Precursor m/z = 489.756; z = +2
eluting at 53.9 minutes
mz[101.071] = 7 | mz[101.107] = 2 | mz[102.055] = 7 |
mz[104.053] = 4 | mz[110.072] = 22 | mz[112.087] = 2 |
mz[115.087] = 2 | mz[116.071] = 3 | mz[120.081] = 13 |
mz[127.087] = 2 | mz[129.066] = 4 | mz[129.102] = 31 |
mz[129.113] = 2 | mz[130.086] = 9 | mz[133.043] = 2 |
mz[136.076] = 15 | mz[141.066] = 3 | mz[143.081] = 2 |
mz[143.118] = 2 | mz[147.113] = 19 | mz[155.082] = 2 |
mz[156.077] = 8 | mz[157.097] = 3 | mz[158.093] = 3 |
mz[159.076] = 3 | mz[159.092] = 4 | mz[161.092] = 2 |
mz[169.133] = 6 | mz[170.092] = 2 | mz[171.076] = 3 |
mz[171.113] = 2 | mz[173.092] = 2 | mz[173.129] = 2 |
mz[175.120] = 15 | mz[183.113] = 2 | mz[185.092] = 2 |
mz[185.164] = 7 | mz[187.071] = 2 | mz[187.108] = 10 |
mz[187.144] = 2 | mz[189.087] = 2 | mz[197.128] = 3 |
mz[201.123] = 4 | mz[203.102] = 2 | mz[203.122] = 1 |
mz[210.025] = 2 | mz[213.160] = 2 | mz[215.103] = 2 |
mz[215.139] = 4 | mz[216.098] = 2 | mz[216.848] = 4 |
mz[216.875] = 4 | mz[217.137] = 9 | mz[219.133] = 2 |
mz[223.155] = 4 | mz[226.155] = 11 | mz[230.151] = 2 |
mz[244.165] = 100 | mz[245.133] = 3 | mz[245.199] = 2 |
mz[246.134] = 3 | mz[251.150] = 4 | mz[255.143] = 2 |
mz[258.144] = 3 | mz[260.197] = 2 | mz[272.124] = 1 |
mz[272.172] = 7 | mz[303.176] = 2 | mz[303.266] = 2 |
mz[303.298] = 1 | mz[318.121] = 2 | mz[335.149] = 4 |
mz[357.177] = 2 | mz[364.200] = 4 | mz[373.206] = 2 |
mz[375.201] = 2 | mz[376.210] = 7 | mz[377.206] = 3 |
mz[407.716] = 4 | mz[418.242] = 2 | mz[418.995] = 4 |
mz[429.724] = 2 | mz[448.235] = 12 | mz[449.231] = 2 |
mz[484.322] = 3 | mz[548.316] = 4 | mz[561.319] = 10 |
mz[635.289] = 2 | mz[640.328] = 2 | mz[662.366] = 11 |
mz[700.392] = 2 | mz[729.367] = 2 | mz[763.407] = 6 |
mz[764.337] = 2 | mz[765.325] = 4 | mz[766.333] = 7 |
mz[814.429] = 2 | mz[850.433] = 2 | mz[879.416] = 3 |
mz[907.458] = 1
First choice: AGSTTLLC[Carbamidomethyl]R
Confidence: near certain, 99%
Modifications: carbamidomethylation on C8 | Calculated mass: 977.4964 Da | Backbone bonds with an ion: 8 of 8 | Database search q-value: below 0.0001 | Source protein: Leucine-rich repeat LGI family member 4 (LGI4, Q8N135) | Residues: 339-347 | Neutral mass: 977.497 Da | Order taken from the database: none
Fragment annotation: a2+ 101.071; Imm-R-NH3 112.087; b2+ 129.066; Imm-R 129.113; Imm-C(cam) 133.043; y1-NH3+ 158.093; y1+ 175.120; b3+ 216.098; y2-NH3+ 318.121; y2+ 335.149; y6-H2O++ 373.206; y3+ 448.235; y4+ 561.319; y5+ 662.366; y6+ 763.407; y7+ 850.433; y8+ 907.458

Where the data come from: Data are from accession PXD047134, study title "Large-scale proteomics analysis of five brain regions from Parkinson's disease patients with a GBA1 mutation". Species of origin: Homo sapiens. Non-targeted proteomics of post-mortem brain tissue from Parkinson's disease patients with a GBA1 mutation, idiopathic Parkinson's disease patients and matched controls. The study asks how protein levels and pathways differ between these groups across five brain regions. enzyme=trypsin. Instrument = Q Exactive HF; fragmentation = HCD.